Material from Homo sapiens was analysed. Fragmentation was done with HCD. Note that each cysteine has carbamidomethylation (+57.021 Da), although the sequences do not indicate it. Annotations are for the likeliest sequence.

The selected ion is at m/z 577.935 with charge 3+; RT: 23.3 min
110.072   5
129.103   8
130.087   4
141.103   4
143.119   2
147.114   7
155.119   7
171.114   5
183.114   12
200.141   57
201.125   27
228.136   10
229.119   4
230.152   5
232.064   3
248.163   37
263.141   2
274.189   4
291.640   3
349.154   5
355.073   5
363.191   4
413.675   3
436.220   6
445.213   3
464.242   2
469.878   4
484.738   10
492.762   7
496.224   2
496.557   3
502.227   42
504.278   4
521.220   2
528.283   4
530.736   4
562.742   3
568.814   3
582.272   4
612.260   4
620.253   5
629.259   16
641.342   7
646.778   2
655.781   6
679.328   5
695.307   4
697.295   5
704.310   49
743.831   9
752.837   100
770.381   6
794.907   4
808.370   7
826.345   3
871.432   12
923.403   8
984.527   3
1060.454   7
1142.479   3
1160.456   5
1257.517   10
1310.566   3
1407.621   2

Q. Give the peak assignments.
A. [(147.11, "y1 +K"), (248.16, "y2 +T"), (363.19, "y3 +D"), (464.24, "y4 +T"), (679.33, "y6 +TN"), (808.37, "y7 +E"), (923.40, "y8 +N(+0.98)"), (1060.45, "y9 +H"), (530.74, "y9^2"), (612.26, "y10^2 +Y"), (1310.57, "y11 +S"), (655.78, "y11^2"), (1407.62, "y12 +P"), (704.31, "y12^2"), (469.88, "y12^3"), (752.84, "y13^2 +P"), (502.23, "y13^3"), (228.14, "b2 +NL"), (129.10, "y1-18"), (130.09, "y1-17"), (230.15, "y2-18"), (646.78, "y11-18^2"), (695.31, "y12-18^2"), (743.83, "y13-18^2"), (200.14, "a2"), (445.21, "int PPSY"), (582.27, "int PPSYH"), (697.30, "int PPSYHN(+0.98)"), (110.07, "imm H")]

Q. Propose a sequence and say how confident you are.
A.
1) NLPPSYHN(+0.98)ETNTDTK: 0.99